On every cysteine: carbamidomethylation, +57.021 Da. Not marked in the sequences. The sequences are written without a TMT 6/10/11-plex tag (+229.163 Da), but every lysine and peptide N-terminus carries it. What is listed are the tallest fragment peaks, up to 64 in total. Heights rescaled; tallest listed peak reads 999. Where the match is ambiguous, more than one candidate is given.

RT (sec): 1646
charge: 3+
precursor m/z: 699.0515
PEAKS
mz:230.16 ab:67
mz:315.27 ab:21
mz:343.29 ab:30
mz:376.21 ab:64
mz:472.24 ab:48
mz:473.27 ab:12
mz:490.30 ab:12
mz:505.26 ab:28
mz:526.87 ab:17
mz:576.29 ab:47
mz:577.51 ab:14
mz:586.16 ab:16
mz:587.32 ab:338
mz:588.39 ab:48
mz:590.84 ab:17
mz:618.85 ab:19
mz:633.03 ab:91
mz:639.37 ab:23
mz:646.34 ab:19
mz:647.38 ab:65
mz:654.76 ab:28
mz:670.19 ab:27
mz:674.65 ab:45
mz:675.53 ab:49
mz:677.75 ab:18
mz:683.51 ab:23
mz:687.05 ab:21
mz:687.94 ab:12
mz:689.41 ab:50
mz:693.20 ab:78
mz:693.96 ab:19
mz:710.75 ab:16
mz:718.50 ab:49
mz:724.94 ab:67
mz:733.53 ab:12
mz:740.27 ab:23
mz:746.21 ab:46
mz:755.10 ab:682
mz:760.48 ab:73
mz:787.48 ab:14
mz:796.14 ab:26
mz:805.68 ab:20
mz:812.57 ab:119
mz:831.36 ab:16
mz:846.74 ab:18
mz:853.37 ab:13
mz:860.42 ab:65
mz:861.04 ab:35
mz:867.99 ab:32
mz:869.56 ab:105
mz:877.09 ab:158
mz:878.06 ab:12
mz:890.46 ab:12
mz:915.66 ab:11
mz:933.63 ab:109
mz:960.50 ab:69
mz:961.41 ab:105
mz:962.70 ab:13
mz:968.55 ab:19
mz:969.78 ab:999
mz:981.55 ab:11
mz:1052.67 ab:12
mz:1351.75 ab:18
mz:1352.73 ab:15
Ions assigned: nothing assigned
Plausible peptides: unidentified

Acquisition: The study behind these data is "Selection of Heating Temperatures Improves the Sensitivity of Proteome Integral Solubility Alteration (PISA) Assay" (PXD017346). The biological material was derived from Homo sapiens. Sample conditions: material: cell line lysate. Protease for the digest: trypsin. Data were collected with CID fragmentation on Orbitrap Fusion. Fragment masses are of low resolution, good to about 0.5 m/z.